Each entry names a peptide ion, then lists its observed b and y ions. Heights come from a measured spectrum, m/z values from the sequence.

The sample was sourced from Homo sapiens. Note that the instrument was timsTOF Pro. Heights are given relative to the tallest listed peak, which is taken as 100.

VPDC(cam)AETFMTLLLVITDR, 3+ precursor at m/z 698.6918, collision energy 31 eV
391.194[100.0] <y3>,504.278[30.1] <y4>,603.346[88.9] <y5>,716.430[40.5] <y6>,829.514[59.5] <y7>,
1152.470[47.1] <b10>,1378.638[41.8] <b12>

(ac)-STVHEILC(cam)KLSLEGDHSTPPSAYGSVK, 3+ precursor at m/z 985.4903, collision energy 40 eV
390.235[41.9] <y4>,467.225[84.6] <b4>,553.298[69.9] <y5>,596.267[50.7] <b5>,615.809[99.3] <y12²⁺>,
701.833[100.0] <y14²⁺>,709.352[67.6] <b6>,711.367[47.1] <y7>,805.416[23.5] <b14²⁺>,808.420[35.3] <y8>,
822.436[72.1] <b7>,862.930[52.9] <b15²⁺>,866.413[50.0] <y17²⁺>,905.473[54.4] <y9>,974.975[77.9] <b17²⁺>,
987.002[8.1] <y19²⁺>,1006.520[72.1] <y10>,1025.499[38.2] <b18²⁺>,1067.018[39.0] <y20²⁺>,1093.552[32.3] <y11>,
1110.561[43.4] <b9>,1180.102[77.2] <y22²⁺>,1345.638[27.9] <y13>

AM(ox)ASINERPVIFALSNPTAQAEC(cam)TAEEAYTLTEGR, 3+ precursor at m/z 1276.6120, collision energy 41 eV
377.149[47.1] <b4>,445.213[100.0] <b8²⁺>,462.231[50.3] <y4>,575.315[68.0] <y5>,670.820[47.7] <y12²⁺>,
676.362[27.4] <y6>,708.869[63.4] <b13²⁺>,839.426[41.2] <y7>,910.463[30.1] <y8>,914.475[39.2] <b17²⁺>,
964.999[58.2] <b18²⁺>,1100.065[45.8] <b21²⁺>,1164.586[35.9] <b22²⁺>,1168.548[53.6] <y10>,1198.625[37.9] <b11>,
1242.071[41.2] <y23²⁺>,1330.644[94.8] <b25²⁺>,1345.693[29.4] <b12>

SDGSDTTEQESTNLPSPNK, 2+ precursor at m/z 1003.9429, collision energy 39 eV
358.208[100.0] <y3>,542.293[89.4] <y5>,563.194[70.7] <b6>,793.285[40.0] <b8>,957.500[48.7] <y9>,
1086.543[14.7] <y10>

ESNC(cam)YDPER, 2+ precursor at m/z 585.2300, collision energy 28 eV
217.082[25.9] <b2>,304.162[21.4] <y2>,331.125[36.0] <b3>,401.214[100.0] <y3>,491.155[22.9] <b4>,
516.241[34.6] <y4>,679.305[38.4] <y5>,769.246[6.5] <b6>,839.335[7.3] <y6>,953.378[15.7] <y7>,
1040.410[11.4] <y8>

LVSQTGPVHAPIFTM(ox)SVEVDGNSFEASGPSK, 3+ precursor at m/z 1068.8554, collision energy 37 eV
331.198[38.2] <y3>,388.219[49.7] <y4>,428.250[36.6] <b4>,475.251[100.0] <y5>,529.298[38.7] <b5>,
546.288[47.6] <y6>,586.320[68.1] <b6>,647.799[23.0] <y13²⁺>,674.375[39.8] <b13²⁺>,675.331[37.2] <y7>,
724.898[57.1] <b14²⁺>,761.855[45.0] <y15²⁺>,782.441[48.7] <b8>,798.416[41.9] <b15²⁺>,805.371[40.3] <y16²⁺>,
822.399[33.0] <y8>,841.932[39.3] <b16²⁺>,891.466[27.8] <b17²⁺>,909.431[28.8] <y9>,919.500[13.6] <b9>,
929.412[30.9] <y18²⁺>,955.988[35.1] <b18²⁺>,1002.946[18.3] <y19²⁺>,1005.522[46.1] <b19²⁺>,1023.474[12.0] <y10>,
1063.035[60.2] <b20²⁺>,1080.496[48.7] <y11>,1148.568[48.2] <b22²⁺>,1192.084[36.6] <b23²⁺>,1195.523[45.0] <y12>,
1294.591[23.6] <y13>,1330.139[41.9] <b25²⁺>,1338.634[45.0] <y26²⁺>,1347.742[4.7] <b13>,1409.174[37.2] <b27²⁺>,
1423.634[12.0] <y14>

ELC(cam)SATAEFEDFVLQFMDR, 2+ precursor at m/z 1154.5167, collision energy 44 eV
403.165[100.0] <b3>,561.234[75.0] <b5>,568.255[69.8] <y4>,696.313[74.0] <y5>,733.319[78.1] <b7>,
809.397[25.0] <y6>,1446.672[53.1] <y11>

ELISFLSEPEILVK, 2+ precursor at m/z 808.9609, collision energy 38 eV
243.134[63.4] <b2>,356.218[91.6] <b3>,359.265[27.7] <y3>,443.250[25.2] <b4>,472.349[100.0] <y4>,
590.318[60.9] <b5>,698.445[33.7] <y6>,703.403[5.9] <b6>,827.487[27.2] <y7>,914.519[58.4] <y8>,
1027.603[35.2] <y9>,1174.672[29.2] <y10>,1261.704[54.0] <y11>,1374.788[31.2] <y12>

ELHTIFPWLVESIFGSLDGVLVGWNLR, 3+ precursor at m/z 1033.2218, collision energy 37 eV
288.203[37.4] <y2>,402.246[42.3] <y3>,481.241[60.1] <b4>,569.308[76.7] <b9²⁺>,588.325[96.9] <y4>,
594.325[22.7] <b5>,618.842[100.0] <b10²⁺>,645.347[97.6] <y5>,683.364[51.5] <b11²⁺>,693.380[46.0] <y13²⁺>,
726.880[64.4] <b12²⁺>,741.393[26.4] <b6>,744.415[56.4] <y6>,766.915[41.7] <y14²⁺>,783.422[50.3] <b13²⁺>,
838.446[25.8] <b7>,856.956[34.4] <b14²⁺>,857.499[49.1] <y7>,885.467[100.0] <b15²⁺>,928.983[62.6] <b16²⁺>,
931.494[60.1] <y17²⁺>,956.568[23.3] <y8>,985.525[60.1] <b17²⁺>,1013.589[35.6] <y9>,1024.525[56.4] <b8>,
1043.038[28.8] <b18²⁺>,1071.549[42.9] <b19²⁺>,1121.083[55.8] <b20²⁺>,1128.616[42.9] <y10>,1130.610[33.1] <y20²⁺>,
1137.609[39.3] <b9>,1177.625[25.1] <b21²⁺>,1179.136[50.9] <y21²⁺>,1227.159[60.7] <b22²⁺>,1236.678[42.9] <b10>,
1241.700[32.5] <y11>,1252.670[53.4] <y22²⁺>,1255.670[38.6] <b23²⁺>,1328.732[34.4] <y12>,1348.710[16.0] <b24²⁺>,
1385.754[12.9] <y13>,1532.822[44.8] <y14>